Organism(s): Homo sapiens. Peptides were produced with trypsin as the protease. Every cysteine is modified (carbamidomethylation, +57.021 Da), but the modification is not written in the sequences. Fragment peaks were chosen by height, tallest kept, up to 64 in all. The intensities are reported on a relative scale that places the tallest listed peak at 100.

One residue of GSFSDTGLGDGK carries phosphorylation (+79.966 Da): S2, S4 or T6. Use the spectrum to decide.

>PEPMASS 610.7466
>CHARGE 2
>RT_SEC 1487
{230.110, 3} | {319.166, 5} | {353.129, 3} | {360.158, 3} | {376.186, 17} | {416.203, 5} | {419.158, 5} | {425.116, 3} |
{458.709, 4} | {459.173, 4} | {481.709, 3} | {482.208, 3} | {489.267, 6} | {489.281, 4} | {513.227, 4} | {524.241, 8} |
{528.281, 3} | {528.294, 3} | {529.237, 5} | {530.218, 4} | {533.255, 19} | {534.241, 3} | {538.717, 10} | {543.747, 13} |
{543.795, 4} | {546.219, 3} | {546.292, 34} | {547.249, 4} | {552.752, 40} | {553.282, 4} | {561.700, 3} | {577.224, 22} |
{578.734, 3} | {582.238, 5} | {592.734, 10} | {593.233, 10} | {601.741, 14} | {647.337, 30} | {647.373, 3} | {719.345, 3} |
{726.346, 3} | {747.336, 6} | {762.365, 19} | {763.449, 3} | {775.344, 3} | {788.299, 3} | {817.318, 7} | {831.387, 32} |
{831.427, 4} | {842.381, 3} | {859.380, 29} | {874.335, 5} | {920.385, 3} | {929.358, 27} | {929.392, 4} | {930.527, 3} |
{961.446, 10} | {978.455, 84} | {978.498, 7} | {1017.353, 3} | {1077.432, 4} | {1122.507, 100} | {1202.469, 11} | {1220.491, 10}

S4 is the site: GSFS(+79.97)DTGLGDGK. S4 accounts for y10^2 at 538.717 and y9 at 929.358, which S2 cannot do. S4 fits y7 at 647.337 and y8 at 762.365; the alternative, T6, fails to.

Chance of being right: 99%
Annotation:
- y3, 319.166
- y4, 376.186
- y9-H3PO4^2, 416.203
- y5, 489.267
- y6-H2O, 528.281
- y11-H3PO4^2, 533.255
- y10^2, 538.717
- y6, 546.292
- b6-H3PO4, 577.224
- y11^2, 582.238
- precursor-H2O^2, 601.741
- y7, 647.337
- b8-H3PO4, 747.336
- y8, 762.365
- y9-H3PO4, 831.387
- y9, 929.358
- y10-H3PO4, 978.455
- b10, 1017.353
- precursor, 1220.491